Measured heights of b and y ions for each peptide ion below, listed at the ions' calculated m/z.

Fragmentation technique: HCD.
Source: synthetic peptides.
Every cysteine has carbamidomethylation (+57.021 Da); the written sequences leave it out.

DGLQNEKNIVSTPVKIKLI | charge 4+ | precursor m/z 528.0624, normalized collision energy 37
mz 132.1019 abund 42.3 y1
mz 173.0557 abund 23.7 b2
mz 245.1860 abund 32.0 y2
mz 286.1397 abund 18.8 b3
mz 373.2809 abund 25.6 y3
mz 405.7942 abund 100.0 y7^2
mz 456.3181 abund 19.1 y8^2
mz 486.3650 abund 14.8 y4
mz 499.8340 abund 19.3 y9^2
mz 549.3683 abund 16.7 y10^2
mz 566.0171 abund 2.7 y15^3
mz 608.7033 abund 3.8 y16^3
mz 614.4600 abund 35.8 y5
mz 622.3546 abund 7.1 b17^3
mz 657.2839 abund 6.9 b6
mz 713.5284 abund 12.4 y6
mz 785.3788 abund 9.1 b7
mz 810.5811 abund 69.7 y7
mz 899.4218 abund 25.2 b8
mz 911.6288 abund 7.9 y8
mz 998.6608 abund 20.6 y9
mz 1012.5058 abund 5.9 b9
mz 1097.7292 abund 6.9 y10

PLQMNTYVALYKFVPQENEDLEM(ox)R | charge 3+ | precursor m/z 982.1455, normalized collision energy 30
mz 175.1190 abund 9.2 y1
mz 211.1441 abund 28.5 b2
mz 322.1544 abund 7.8 y2
mz 339.2027 abund 66.4 b3
mz 470.2432 abund 12.0 b4
mz 564.2810 abund 13.7 y4
mz 584.2861 abund 11.0 b5
mz 590.2510 abund 4.8 y9^2
mz 638.7773 abund 28.1 y10^2
mz 679.3079 abund 4.6 y5
mz 685.3338 abund 6.1 b6
mz 785.4103 abund 12.3 b13^2
mz 825.8932 abund 5.2 y13^2
mz 848.3971 abund 7.3 b7
mz 922.3935 abund 11.6 y7
mz 947.4655 abund 9.5 b8
mz 1018.5026 abund 16.7 b9
mz 1051.4360 abund 9.4 y8
mz 1131.5867 abund 17.8 b10
mz 1276.5474 abund 100.0 y10
mz 1375.6158 abund 14.8 y11
mz 1522.6842 abund 12.8 y12
mz 1668.8818 abund 6.5 b14

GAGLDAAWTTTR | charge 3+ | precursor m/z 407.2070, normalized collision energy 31
mz 129.0659 abund 40.5 b2
mz 175.1190 abund 52.2 y1
mz 186.0873 abund 20.9 b3
mz 276.1666 abund 14.4 y2
mz 368.1928 abund 10.7 y6^2
mz 377.2143 abund 45.7 y3
mz 478.2620 abund 100.0 y4
mz 664.3413 abund 47.1 y5
mz 921.4424 abund 9.5 y8

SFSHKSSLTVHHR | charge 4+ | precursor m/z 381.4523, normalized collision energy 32
mz 156.5926 abund 6.4 y2^2
mz 175.1190 abund 64.0 y1
mz 225.1220 abund 51.0 y3^2
mz 235.1077 abund 11.5 b2
mz 274.6562 abund 6.8 y4^2
mz 312.1779 abund 69.8 y2
mz 325.1801 abund 16.7 y5^2
mz 381.7221 abund 4.7 y6^2
mz 401.2231 abund 31.5 y10^3
mz 425.2381 abund 4.5 y7^2
mz 430.2338 abund 22.9 y11^3
mz 449.2368 abund 100.0 y3
mz 450.2301 abund 16.0 b12^3
mz 468.7541 abund 28.6 y8^2
mz 479.2566 abund 2.7 y12^3
mz 532.8016 abund 37.0 y9^2
mz 548.3052 abund 45.5 y4
mz 649.3528 abund 50.3 y5
mz 762.4370 abund 15.1 y6
mz 849.4689 abund 11.4 y7
mz 936.5010 abund 22.7 y8

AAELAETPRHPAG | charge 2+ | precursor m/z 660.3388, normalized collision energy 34
mz 143.0815 abund 65.0 b2
mz 147.0764 abund 1.6 y2
mz 244.1292 abund 54.5 y3
mz 272.1241 abund 97.4 b3
mz 317.6746 abund 1.0 y6^2
mz 368.1985 abund 2.6 y7^2
mz 381.1881 abund 7.1 y4
mz 385.2082 abund 22.9 b4
mz 432.7198 abund 2.3 y8^2
mz 456.2453 abund 7.9 b5
mz 468.2383 abund 10.6 y9^2
mz 524.7803 abund 14.3 y10^2
mz 537.2892 abund 3.9 y5
mz 538.7778 abund 2.6 b10^2
mz 585.2878 abund 3.8 b6
mz 587.3042 abund 2.5 b11^2
mz 589.3016 abund 7.9 y11^2
mz 622.8228 abund 3.3 b12^2
mz 624.8202 abund 4.9 y12^2
mz 634.3420 abund 66.1 y6
mz 686.3356 abund 1.9 b7
mz 735.3896 abund 44.7 y7
mz 864.4323 abund 63.0 y8
mz 935.4694 abund 100.0 y9
mz 939.4894 abund 11.1 b9
mz 1048.5535 abund 43.2 y10
mz 1076.5483 abund 23.7 b10
mz 1177.5961 abund 8.2 y11
mz 1248.6332 abund 1.3 y12

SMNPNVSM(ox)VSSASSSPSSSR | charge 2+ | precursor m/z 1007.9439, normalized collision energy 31
mz 219.0798 abund 5.4 b2
mz 333.1227 abund 8.8 b3
mz 533.2678 abund 37.6 y5
mz 544.2184 abund 6.7 b5
mz 620.2998 abund 9.9 y6
mz 643.2868 abund 24.1 b6
mz 643.2881 abund 24.1 y13^2
mz 707.3318 abund 17.5 y7
mz 794.3639 abund 33.6 y8
mz 841.8862 abund 96.1 y17^2
mz 865.4010 abund 29.5 y9
mz 898.9076 abund 7.5 y18^2
mz 952.4330 abund 30.4 y10
mz 1039.4651 abund 100.0 y11
mz 1138.5334 abund 43.9 y12
mz 1285.5688 abund 18.2 y13
mz 1372.6010 abund 82.1 y14
mz 1471.6693 abund 8.7 y15
mz 1585.7123 abund 7.1 y16
mz 1682.7650 abund 7.2 y17

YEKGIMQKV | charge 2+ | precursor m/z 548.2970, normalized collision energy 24
mz 118.0863 abund 37.8 y1
mz 246.1812 abund 34.1 y2
mz 293.1132 abund 55.9 b2
mz 402.2440 abund 52.0 y7^2
mz 489.7575 abund 100.0 b8^2
mz 675.3858 abund 83.8 y6
mz 803.4808 abund 74.5 y7
mz 850.4128 abund 60.4 b7

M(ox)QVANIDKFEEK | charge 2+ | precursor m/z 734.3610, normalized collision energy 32
mz 147.1128 abund 18.8 y1
mz 276.1013 abund 100.0 b2
mz 276.1554 abund 26.2 y2
mz 375.1697 abund 87.9 b3
mz 405.1980 abund 12.3 y3
mz 446.2068 abund 10.7 b4
mz 511.7613 abund 2.4 y8^2
mz 532.2657 abund 1.6 b9^2
mz 547.2798 abund 6.0 y9^2
mz 552.2664 abund 30.6 y4
mz 560.2497 abund 7.1 b5
mz 596.8140 abund 10.7 y10^2
mz 660.8433 abund 3.3 y11^2
mz 673.3338 abund 7.7 b6
mz 680.3614 abund 36.8 y5
mz 795.3883 abund 28.8 y6
mz 908.4724 abund 18.6 y7
mz 916.4557 abund 1.4 b8
mz 1022.5153 abund 33.6 y8
mz 1063.5240 abund 2.1 b9
mz 1093.5524 abund 83.8 y9
mz 1192.6208 abund 49.2 y10
mz 1320.6794 abund 2.6 y11

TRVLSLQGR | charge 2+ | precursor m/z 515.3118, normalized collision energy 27
mz 175.1190 abund 27.8 y1
mz 232.1404 abund 11.4 y2
mz 258.1561 abund 35.7 b2
mz 357.2245 abund 9.3 b3
mz 360.1990 abund 15.9 y3
mz 428.2560 abund 7.9 b8^2
mz 464.7880 abund 17.4 y8^2
mz 470.3085 abund 18.9 b4
mz 473.2831 abund 13.6 y4
mz 557.3406 abund 16.7 b5
mz 560.3151 abund 37.1 y5
mz 670.4246 abund 34.2 b6
mz 673.3992 abund 48.0 y6
mz 772.4676 abund 100.0 y7
mz 798.4832 abund 37.1 b7
mz 855.5047 abund 28.1 b8

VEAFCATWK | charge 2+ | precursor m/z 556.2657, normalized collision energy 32
mz 147.1128 abund 7.3 y1
mz 229.1183 abund 81.8 b2
mz 300.1554 abund 15.6 b3
mz 333.1921 abund 21.4 y2
mz 406.6916 abund 5.5 y6^2
mz 434.2398 abund 18.0 y3
mz 442.2102 abund 2.3 y7^2
mz 447.2238 abund 0.7 b4
mz 505.2769 abund 16.1 y4
mz 506.7315 abund 0.3 y8^2
mz 665.3076 abund 34.4 y5
mz 812.3760 abund 31.4 y6
mz 883.4131 abund 100.0 y7
mz 1012.4557 abund 30.5 y8

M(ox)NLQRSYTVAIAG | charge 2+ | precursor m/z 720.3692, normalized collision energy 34
mz 147.0764 abund 21.9 y2
mz 260.1605 abund 10.0 y3
mz 262.0856 abund 20.8 b2
mz 331.1976 abund 2.5 y4
mz 373.6843 abund 7.7 b6^2
mz 375.1697 abund 18.0 b3
mz 455.2160 abund 19.5 b7^2
mz 503.2282 abund 3.9 b4
mz 505.7398 abund 100.0 b8^2
mz 555.2740 abund 20.4 b9^2
mz 590.7926 abund 14.5 b10^2
mz 659.3293 abund 9.3 b5
mz 746.3614 abund 7.0 b6
mz 909.4247 abund 21.6 b7
mz 1010.4724 abund 70.9 b8
mz 1109.5408 abund 27.4 b9
mz 1180.5779 abund 99.8 b10
mz 1293.6620 abund 4.6 b11

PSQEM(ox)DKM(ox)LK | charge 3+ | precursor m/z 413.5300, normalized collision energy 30
mz 147.1128 abund 53.3 y1
mz 185.0921 abund 18.1 b2
mz 260.1969 abund 16.4 y2
mz 268.1673 abund 2.7 y4^2
mz 313.1506 abund 5.4 b3
mz 325.6807 abund 2.6 y5^2
mz 399.1984 abund 3.6 y6^2
mz 407.2323 abund 21.8 y3
mz 442.1932 abund 23.6 b4
mz 463.7197 abund 10.4 y7^2
mz 490.1966 abund 2.9 b8^2
mz 527.7490 abund 8.6 y8^2
mz 535.3272 abund 17.9 y4
mz 571.2650 abund 100.0 y9^2
mz 650.3542 abund 16.6 y5
mz 797.3896 abund 12.3 y6
mz 832.3505 abund 10.5 b7
mz 926.4322 abund 20.0 y7

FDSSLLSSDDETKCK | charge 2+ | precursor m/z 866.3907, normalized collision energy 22
mz 147.1128 abund 3.5 y1
mz 307.1435 abund 20.9 y2
mz 350.1347 abund 3.0 b3
mz 435.2384 abund 5.4 y3
mz 536.2861 abund 4.7 y4
mz 550.2507 abund 14.1 b5
mz 663.3348 abund 24.6 b6
mz 665.3287 abund 13.3 y5
mz 691.8270 abund 5.9 y12^2
mz 735.3430 abund 100.0 y13^2
mz 780.3557 abund 15.2 y6
mz 792.8565 abund 11.7 y14^2
mz 895.3826 abund 9.4 y7
mz 952.4258 abund 5.8 b9
mz 982.4146 abund 32.3 y8
mz 1067.4528 abund 4.9 b10
mz 1069.4467 abund 83.6 y9
mz 1182.5306 abund 53.4 y10
mz 1295.6147 abund 4.5 y11
mz 1425.6379 abund 4.0 b13

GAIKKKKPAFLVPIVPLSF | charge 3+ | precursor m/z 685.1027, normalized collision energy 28
mz 166.0863 abund 13.5 y1
mz 253.1183 abund 21.8 y2
mz 366.2024 abund 1.1 y3
mz 463.2551 abund 28.3 y4
mz 498.3398 abund 1.4 b5
mz 562.3235 abund 1.1 y5
mz 591.8897 abund 1.0 b11^2
mz 626.4348 abund 1.1 b6
mz 641.4239 abund 18.8 b12^2
mz 689.9503 abund 4.3 b13^2
mz 746.4923 abund 22.9 b14^2
mz 754.5298 abund 0.6 b7
mz 772.4603 abund 0.7 y7
mz 796.0266 abund 100.0 b15^2
mz 844.5529 abund 2.8 b16^2
mz 901.0950 abund 16.7 b17^2
mz 944.6110 abund 3.9 b18^2
mz 1281.8406 abund 3.5 b12